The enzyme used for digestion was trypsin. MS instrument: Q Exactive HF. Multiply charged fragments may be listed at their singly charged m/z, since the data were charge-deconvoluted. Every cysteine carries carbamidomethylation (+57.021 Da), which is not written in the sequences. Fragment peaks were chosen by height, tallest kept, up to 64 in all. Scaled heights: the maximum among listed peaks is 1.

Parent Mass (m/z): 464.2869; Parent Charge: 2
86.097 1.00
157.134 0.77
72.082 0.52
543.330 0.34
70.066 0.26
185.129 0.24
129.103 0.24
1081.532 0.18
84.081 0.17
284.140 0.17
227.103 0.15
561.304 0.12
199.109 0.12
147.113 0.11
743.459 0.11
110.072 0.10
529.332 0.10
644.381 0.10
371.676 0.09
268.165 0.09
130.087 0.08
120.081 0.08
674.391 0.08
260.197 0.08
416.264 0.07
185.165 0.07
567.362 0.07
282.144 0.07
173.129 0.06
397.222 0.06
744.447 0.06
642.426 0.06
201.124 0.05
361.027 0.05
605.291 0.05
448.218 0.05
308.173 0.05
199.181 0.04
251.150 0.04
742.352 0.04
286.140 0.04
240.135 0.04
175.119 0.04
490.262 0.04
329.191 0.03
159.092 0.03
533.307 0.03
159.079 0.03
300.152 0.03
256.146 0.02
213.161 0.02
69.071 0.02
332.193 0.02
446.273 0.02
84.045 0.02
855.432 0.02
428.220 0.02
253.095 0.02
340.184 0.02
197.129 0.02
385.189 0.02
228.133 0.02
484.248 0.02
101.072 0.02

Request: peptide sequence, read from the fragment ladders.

Given a precursor m/z of 464.2869 and a charge of 2+, the neutral mass equals 926.559 Da.

Starting from water plus a proton (19.018), the y series reads from the C-terminus:
y1 147.113: +128.095 = K
y2 260.197: +113.084 = L/I
y3 446.273: +186.076 = W
y4 543.330: +97.057 = P
y5 644.381: +101.051 = T
Delta (MH+ - last y): 283.19 = an open gap

Sequence with mass gaps: {283.19}TPWLK. Each L may be isoleucine.

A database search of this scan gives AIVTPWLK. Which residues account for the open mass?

283.19 Da is AIV, whose residues add up to 283.190.
Its calculated mass is 926.559 Da, and the precursor gives 926.559.

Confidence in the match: confident
Explained peaks: imm(P) at 70.066, imm(V) at 72.082, imm(K-NH3) at 84.081, imm(L/I) at 86.097, y1-H2O at 129.103, y1-NH3 at 130.087, y1 at 147.113, a2 at 157.134, imm(W) at 159.092, int VT-CO at 173.129, b2 at 185.129, int IV-CO at 185.165, int TP at 199.109, int VT at 201.124, int IV at 213.161, int PW-CO at 256.146, y2 at 260.197, int PW at 284.140, int TPW at 385.189, int PWL at 397.222, y3 at 446.273, y4 at 543.330, y5 at 644.381